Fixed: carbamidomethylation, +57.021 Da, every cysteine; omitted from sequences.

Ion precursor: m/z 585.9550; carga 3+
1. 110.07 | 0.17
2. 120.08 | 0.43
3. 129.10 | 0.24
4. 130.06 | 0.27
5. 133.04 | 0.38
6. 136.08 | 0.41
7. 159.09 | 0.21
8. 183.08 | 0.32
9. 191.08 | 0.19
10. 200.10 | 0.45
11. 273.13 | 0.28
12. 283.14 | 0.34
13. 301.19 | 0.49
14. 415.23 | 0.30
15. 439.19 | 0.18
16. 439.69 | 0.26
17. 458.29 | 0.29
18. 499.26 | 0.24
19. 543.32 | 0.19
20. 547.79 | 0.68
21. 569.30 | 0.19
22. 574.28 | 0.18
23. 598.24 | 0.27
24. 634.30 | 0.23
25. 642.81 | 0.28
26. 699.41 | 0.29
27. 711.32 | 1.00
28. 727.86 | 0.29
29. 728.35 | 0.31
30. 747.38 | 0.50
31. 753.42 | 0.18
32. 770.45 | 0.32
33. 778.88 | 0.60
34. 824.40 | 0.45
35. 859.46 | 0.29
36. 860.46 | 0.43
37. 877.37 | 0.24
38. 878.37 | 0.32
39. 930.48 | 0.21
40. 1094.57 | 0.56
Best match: AQTTMEPHLLEACVR [99%]
Modified residues: only the fixed ones | Monoisotopic mass: 1754.8444 Da | Precursor mass error: -0.7 ppm | Matched intensity: 41% | From protein: Glutamine--tRNA ligase (QARS1, P47897) | Organism: Homo sapiens | Precursor neutral mass: 1754.843 Da
Fragment assignments:
* 110.07 = imm(H)
* 133.04 = imm(C(cam))
* 183.08 = b2-NH3
* 200.10 = b2
* 439.69 = b8-H2O^2
* 499.26 = y8^2
* 547.79 = y9^2
* 634.30 = y5
* 728.35 = y12^2
* 747.38 = y6
* 778.88 = y13^2
* 860.46 = y7
* 878.37 = b8-H2O
* 1094.57 = y9

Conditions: This one is from Homo sapiens. The proteins were cleaved with trypsin. Fragmentation: HCD; instrument: Orbitrap Exploris 480.